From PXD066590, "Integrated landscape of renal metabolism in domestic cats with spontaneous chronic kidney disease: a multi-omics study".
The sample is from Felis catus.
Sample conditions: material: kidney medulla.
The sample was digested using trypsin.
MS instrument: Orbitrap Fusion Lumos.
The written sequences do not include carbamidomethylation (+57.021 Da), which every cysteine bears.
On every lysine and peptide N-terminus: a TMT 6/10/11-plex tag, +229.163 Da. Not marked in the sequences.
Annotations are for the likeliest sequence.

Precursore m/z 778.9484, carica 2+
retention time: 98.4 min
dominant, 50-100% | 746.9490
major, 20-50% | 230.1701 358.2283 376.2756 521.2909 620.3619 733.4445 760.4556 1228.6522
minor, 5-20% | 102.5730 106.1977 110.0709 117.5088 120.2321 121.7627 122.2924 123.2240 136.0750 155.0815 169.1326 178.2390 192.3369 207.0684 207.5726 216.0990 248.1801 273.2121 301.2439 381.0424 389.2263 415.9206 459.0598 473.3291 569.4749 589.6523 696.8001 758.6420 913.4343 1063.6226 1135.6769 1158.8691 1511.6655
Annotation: 376.2756 is y1 | 358.2283 is b1 | 521.2909 is b2 | 620.3619 is b3 | 733.4445 is b4 | 760.4556 is y5-CH4SO | 1135.6769 is y8-CH4SO | 746.9490 is precursor-CH4SO++ | 136.0750 is immonium Y | 230.1701 is whole tag
Peptide matches: {"QYVIPGM[Oxidation]FK": "very strong, 98%"}
PTMs: oxidation on M7
Cleavages seen: 5 of 8
Protein: Iron-responsive element-binding protein 1 (ACO1, A0ABI7X6T6)
Order not fixed by the main ion series: P5-F8